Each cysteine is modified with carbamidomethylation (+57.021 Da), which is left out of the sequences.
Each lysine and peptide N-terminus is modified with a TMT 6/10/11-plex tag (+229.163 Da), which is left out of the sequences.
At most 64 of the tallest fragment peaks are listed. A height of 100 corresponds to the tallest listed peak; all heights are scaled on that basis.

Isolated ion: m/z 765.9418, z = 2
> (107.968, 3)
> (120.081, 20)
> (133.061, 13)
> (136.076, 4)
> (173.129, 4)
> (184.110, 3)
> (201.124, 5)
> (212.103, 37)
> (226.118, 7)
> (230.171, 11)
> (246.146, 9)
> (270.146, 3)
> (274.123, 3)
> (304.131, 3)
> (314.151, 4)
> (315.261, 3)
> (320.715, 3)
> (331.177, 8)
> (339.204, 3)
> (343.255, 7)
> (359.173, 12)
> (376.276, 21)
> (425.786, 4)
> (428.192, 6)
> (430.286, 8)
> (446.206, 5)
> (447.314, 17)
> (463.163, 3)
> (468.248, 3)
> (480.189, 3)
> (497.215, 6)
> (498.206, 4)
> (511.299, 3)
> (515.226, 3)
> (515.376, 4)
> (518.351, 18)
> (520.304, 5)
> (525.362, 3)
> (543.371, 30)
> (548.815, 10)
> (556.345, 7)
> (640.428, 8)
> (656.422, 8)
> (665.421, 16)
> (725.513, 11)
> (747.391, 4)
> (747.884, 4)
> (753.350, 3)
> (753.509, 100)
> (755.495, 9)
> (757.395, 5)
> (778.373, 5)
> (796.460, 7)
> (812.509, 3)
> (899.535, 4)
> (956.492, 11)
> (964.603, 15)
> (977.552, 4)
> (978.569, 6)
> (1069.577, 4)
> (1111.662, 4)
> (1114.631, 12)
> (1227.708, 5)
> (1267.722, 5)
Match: ISLPLPNFSSLN (prob. 0.99)
Monoisotopic mass: 1529.8656 Da
Explained intensity: 55%
Backbone bonds with an ion: 8 of 11
Termini: one end was not made by the enzyme
Annotation: 753.509 b5+; 212.103 internal PN; 543.371 b3+; 120.081 immonium F; 964.603 b7+; 133.061 y1+; 359.173 internal PNF; 230.171 cleaved tag; 725.513 a5+; 246.146 y2+; 430.286 b2+; 640.428 b4+; 343.255 b1+; 201.124 internal SL; 1267.722 b10-H2O+; 778.373 y7+; 446.206 internal PNFS; 515.376 a3+; 173.129 internal SL-CO; 525.362 b3-H2O+; 315.261 a1+; 184.110 internal PN-CO

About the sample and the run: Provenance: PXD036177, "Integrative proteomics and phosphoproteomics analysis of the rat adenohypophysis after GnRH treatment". The sample derives from Rattus norvegicus. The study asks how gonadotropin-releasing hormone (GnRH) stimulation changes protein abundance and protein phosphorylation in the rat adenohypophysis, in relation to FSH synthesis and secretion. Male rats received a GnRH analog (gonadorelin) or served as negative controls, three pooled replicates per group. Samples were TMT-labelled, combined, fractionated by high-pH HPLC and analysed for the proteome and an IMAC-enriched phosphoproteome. Sample conditions: material: adenohypophysis; multiplexed conditions: negative control and GnRH (gonadorelin) treated. Digestion: trypsin. Instrument: Q Exactive HF (fragmentation by HCD).